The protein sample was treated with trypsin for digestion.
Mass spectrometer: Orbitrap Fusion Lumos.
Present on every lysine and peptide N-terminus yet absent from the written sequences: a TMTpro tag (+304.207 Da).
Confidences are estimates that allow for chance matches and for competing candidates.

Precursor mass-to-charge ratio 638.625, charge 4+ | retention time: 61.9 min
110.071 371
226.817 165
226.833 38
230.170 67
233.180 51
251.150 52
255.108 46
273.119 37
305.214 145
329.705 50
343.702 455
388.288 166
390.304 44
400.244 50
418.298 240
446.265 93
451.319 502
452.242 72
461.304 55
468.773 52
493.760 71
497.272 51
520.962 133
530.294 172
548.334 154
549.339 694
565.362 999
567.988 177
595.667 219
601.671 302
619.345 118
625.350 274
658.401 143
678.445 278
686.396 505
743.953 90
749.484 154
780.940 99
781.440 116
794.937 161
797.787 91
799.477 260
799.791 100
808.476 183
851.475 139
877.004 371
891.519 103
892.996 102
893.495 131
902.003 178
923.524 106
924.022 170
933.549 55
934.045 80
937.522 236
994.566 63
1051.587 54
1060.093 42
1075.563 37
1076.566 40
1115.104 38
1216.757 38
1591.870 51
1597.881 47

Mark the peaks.
  451.319 y1
  565.362 y2
  678.445 y3
  749.484 y4
  1216.757 y9
  743.953 y11^2+
  808.476 y12^2+
  877.004 y13^2+
  933.549 y14^2+
  418.298 b1
  549.339 b2
  686.396 b3
  343.702 b3^2+
  799.477 b4
  400.244 b4^2+
  468.773 b5^2+
  497.272 b10^3+
  794.937 b11^2+
  530.294 b11^3+
  851.475 b12^2+
  567.988 b12^3+
  902.003 b13^2+
  601.671 b13^3+
  937.522 b14^2+
  625.350 b14^3+
  548.334 y2-17
  892.996 b13-18^2+
  893.495 b13-17^2+
  390.304 a1
  658.401 a3
  251.150 int. HI
  110.071 imm(H)
  305.214 tag ion
  934.045 y14^2+ isotope

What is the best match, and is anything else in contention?
LMHIHENRPGVLTALNK - 99%

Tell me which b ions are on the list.
b1, b2, b3, b4, b5, b10, b11, b12, b13 and b14.